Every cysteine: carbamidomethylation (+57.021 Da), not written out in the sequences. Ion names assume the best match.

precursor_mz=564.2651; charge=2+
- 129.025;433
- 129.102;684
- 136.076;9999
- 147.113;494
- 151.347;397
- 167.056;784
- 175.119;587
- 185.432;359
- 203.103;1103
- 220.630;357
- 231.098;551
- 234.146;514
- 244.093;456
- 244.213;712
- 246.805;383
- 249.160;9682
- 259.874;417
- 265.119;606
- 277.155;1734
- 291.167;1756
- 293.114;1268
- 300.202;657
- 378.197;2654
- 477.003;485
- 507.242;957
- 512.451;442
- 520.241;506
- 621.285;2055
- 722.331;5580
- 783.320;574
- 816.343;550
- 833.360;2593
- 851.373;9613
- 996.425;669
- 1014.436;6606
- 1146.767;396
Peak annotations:
147.113 → y1 +K
234.146 → y2 +S
291.167 → y3 +G
378.197 → y4 +S
722.331 → y7 +TNE
851.373 → y8 +E
1014.436 → y9 +Y
277.155 → b2 +IY
507.242 → b4 +ET
621.285 → b5 +N
129.102 → y1-H2O
833.360 → y8-H2O
996.425 → y9-H2O
249.160 → a2
203.103 → internal-ET-CO
231.098 → internal-ET
244.093 → internal-NE
265.119 → internal-YE-CO
293.114 → internal-YE
136.076 → Imm-Y
Best candidate: IYETNESGSK [99%]
PTMs: none; Theoretical neutral mass: 1126.5142 Da; Precursor mass error: +1.3 ppm; Bonds covered: 9 of 9; Protein: HEAT repeat domain containing protein (EHI_069480, C4LWN6); Location: 90-99; Measured neutral mass: 1126.516 Da

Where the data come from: The biological material was derived from Entamoeba histolytica HM-1:IMSS. Recorded for this sample: strain: HM-1:IMSS; material: trophozoites; genotype: empty vector (pEhEx-HA mock); treatment: DSP crosslinking; medium: BIS medium; extract: anti-HA co-immunoprecipitation eluate. Cleavage enzyme: trypsin. Tandem mass spectra were obtained on Orbitrap Fusion Lumos.